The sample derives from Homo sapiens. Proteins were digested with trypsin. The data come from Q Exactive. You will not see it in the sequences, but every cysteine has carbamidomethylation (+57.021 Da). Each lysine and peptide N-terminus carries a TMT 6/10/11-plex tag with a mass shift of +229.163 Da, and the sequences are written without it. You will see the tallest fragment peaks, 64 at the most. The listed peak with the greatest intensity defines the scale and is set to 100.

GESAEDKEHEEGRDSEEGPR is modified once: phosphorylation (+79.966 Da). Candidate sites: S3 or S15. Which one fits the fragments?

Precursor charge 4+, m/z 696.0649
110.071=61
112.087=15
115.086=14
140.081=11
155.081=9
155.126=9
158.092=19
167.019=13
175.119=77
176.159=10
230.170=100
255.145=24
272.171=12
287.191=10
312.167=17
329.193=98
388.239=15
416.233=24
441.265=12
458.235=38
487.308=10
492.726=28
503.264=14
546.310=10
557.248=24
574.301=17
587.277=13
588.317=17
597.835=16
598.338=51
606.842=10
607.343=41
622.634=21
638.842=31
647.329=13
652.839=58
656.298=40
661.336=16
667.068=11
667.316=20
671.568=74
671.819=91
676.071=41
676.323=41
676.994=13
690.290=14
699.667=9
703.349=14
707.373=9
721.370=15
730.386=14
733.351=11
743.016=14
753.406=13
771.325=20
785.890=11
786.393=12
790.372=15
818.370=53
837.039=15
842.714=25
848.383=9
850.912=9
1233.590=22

GESAEDKEHEEGRDS[+79.9663]EEGPR, with S15 as the site. A modification at S15 accounts for b4 at 574.301, b7++ at 588.317 and b8++ at 652.839, whereas one at S3 does not.

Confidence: 0.99
Identified fragments: 110.07 (immonium H), 112.09 (immonium R-NH3), 155.08 (internal-GP), 158.09 (y1-NH3), 175.12 (y1), 230.17 (tag ion), 255.15 (y2-NH3), 272.17 (y2), 287.19 (b1), 312.17 (y3-NH3), 329.19 (y3), 388.24 (a2), 416.23 (b2), 458.24 (y4), 487.31 (internal-KE), 492.73 (y9-H3PO4++), 503.26 (b3), 546.31 (a4), 557.25 (y10-H3PO4++), 574.30 (b4), 587.28 (y5), 588.32 (b7++), 652.84 (b8++), 656.30 (y6-H3PO4), 671.57 (p-H3PO4++++), 671.82 (p-H3PO4++++ isotope), 703.35 (b5), 721.37 (b9++), 753.41 (internal-KEHE), 771.33 (y7-H3PO4), 785.89 (b10++), 786.39 (b10++ isotope), 790.37 (a6), 818.37 (b6)